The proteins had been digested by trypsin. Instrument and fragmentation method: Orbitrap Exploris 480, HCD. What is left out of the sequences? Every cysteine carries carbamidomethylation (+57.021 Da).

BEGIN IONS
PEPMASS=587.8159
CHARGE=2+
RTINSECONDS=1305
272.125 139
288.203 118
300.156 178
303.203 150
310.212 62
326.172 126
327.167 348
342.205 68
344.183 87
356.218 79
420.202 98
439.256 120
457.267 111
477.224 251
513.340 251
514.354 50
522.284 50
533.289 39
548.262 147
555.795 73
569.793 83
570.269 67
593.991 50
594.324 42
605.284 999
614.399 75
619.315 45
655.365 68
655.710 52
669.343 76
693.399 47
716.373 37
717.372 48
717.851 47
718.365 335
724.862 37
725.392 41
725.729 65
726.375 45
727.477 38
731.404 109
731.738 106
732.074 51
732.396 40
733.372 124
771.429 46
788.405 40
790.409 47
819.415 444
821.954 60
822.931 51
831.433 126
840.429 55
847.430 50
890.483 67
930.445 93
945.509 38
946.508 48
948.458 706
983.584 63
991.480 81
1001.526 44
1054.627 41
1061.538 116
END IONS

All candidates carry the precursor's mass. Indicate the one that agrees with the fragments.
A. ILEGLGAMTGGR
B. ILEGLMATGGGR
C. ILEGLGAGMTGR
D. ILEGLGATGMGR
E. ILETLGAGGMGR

Answer E: ILETLGAGGMGR.

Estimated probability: 99%
Fragment matches:
m/z 326.172: int. LET-H2O
m/z 344.183: int. LET
m/z 356.218: b3
m/z 420.202: y4
m/z 439.256: b4-H2O
m/z 457.267: b4
m/z 477.224: y5
m/z 548.262: y6
m/z 605.284: y7
m/z 718.365: y8
m/z 819.415: y9
m/z 930.445: y10-H2O
m/z 948.458: y10
m/z 1061.538: y11
Probably mixed in: GVDLALHTHVNHAQQLTPLVGK (4+), giving b3 272.125, y3 303.203, y5 513.340, y7 727.477, y9 983.584, y10 1054.627